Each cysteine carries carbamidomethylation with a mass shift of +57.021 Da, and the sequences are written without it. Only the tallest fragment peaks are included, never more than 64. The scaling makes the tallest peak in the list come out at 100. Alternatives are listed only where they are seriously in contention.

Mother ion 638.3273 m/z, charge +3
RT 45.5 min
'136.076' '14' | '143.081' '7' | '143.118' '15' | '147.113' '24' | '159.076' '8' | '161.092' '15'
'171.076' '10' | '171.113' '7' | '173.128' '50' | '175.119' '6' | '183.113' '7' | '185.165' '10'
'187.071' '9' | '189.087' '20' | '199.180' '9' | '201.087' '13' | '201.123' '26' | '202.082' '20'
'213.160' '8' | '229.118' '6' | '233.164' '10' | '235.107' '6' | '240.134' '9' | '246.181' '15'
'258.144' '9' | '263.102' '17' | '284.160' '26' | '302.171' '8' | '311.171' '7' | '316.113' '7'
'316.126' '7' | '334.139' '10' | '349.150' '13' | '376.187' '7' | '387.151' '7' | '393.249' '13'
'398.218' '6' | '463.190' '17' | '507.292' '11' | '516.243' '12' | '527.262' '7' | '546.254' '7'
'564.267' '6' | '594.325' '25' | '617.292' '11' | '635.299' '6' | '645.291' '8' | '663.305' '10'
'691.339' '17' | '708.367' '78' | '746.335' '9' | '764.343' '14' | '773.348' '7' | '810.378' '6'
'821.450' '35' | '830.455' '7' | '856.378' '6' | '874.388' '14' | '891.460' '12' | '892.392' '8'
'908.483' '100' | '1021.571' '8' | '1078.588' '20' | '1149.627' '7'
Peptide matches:
* TSIFDAEAGISLNSNFVK - 0.99
Elemental formula: C85H133N21O29
Calculated mass: 1911.9578 Da
Intensity explained: 83%
Protein's organism: Acetivibrio thermocellus
Order not shown by the fragments: T1-S2, F4-D5
Fragment matches: 147.113 is y1 | 246.181 is y2 | 393.249 is y3 | 507.292 is y4 | 594.325 is y5 | 708.367 is y6 | 821.450 is y7 | 908.483 is y8 | 1021.571 is y9 | 1078.588 is y10 | 1149.627 is y11 | 189.087 is b2 | 302.171 is b3 | 564.267 is b5 | 635.299 is b6 | 764.343 is b7 | 691.339 is y6-NH3 | 891.460 is y8-NH3 | 171.076 is b2-H2O | 284.160 is b3-H2O | 546.254 is b5-H2O | 617.292 is b6-H2O | 746.335 is b7-H2O | 874.388 is b9-H2O | 161.092 is a2 | 143.118 is internal GI-CO | 159.076 is internal DA-CO | 171.113 is internal GI | 173.128 is internal SI-CO | 183.113 is internal SI-H2O | 187.071 is internal DA | 201.087 is internal AE | 201.123 is internal SI | 202.082 is internal NS | 235.107 is internal FD-CO | 240.134 is internal GIS-H2O | 258.144 is internal GIS | 263.102 is internal FD | 316.113 is internal DAE | 316.126 is internal NSN | 334.139 is internal FDA | 349.150 is internal SNF | 376.187 is internal IFD | 387.151 is internal DAEA | 463.190 is internal NSNF

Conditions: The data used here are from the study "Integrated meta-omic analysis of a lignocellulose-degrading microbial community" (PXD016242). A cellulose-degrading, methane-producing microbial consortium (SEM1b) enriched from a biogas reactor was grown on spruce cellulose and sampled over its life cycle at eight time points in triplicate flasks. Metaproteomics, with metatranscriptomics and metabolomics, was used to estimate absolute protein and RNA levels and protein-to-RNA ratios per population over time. Proteins were proteolysed with trypsin. Note that the data were acquired on Q Exactive with HCD fragmentation.